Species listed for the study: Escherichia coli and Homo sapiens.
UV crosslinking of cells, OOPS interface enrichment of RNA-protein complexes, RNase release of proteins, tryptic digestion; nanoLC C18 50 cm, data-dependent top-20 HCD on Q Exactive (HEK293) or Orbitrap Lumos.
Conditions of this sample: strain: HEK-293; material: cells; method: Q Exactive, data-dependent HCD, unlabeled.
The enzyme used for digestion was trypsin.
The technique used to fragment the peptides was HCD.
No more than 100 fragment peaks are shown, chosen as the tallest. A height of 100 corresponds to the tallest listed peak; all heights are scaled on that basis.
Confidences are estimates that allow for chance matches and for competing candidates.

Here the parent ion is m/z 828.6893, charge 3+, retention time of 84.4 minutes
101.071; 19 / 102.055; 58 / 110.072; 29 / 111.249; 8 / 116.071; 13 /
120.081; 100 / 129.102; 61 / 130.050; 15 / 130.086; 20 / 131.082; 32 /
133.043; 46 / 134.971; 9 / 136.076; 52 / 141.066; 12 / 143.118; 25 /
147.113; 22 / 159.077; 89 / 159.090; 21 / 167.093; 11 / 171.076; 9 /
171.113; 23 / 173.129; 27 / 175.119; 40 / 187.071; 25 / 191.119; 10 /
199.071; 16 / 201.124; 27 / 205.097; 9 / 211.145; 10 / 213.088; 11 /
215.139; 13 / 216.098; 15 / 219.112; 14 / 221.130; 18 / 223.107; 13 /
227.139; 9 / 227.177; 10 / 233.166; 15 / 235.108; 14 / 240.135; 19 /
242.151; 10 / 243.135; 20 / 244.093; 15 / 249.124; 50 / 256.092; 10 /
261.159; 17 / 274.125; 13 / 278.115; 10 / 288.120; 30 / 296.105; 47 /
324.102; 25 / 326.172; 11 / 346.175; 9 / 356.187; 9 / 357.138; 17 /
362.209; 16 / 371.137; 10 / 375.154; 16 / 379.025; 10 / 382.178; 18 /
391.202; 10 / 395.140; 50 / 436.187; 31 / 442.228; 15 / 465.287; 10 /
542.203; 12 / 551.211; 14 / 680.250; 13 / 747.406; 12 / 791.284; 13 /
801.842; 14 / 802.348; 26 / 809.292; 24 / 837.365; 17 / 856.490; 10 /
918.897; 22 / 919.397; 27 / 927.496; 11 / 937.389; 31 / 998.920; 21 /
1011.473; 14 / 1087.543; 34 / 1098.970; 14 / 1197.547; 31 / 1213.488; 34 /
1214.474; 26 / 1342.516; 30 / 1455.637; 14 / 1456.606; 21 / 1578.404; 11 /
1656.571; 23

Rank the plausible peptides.
1) TGESLC[+57.0215]YAFIEFEKEEDC[+57.0215]EK, 99%

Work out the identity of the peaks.
102.055 E immonium, 120.081 F immonium, 129.102 y1-H2O, 130.086 y1-NH3, 131.082 a2, 133.043 C(cam) immonium, 136.076 Y immonium, 141.066 b2-H2O, 147.113 y1, 159.077 b2, 288.120 b3, 357.138 b4-H2O, 375.154 b4, 382.178 int YAF, 395.140 int C[+57.0215]YA, 436.187 y3, 542.203 int C[+57.0215]YAF, 551.211 y4, 680.250 y5, 791.284 y6-H2O, 801.842 y12++, 802.348 y12++ 13C, 809.292 y6, 837.365 y13++, 918.897 y14++, 919.397 y7-H2O, 937.389 y7, 998.920 y15++, 1098.970 y17++, 1213.488 y9, 1455.637 y11

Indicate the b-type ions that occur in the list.
b2, b3 and b4.

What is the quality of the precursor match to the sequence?
The calculated m/z comes out at 828.6909, for an error of -1.9 ppm.

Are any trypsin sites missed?
Number missed: 1, directly after K14.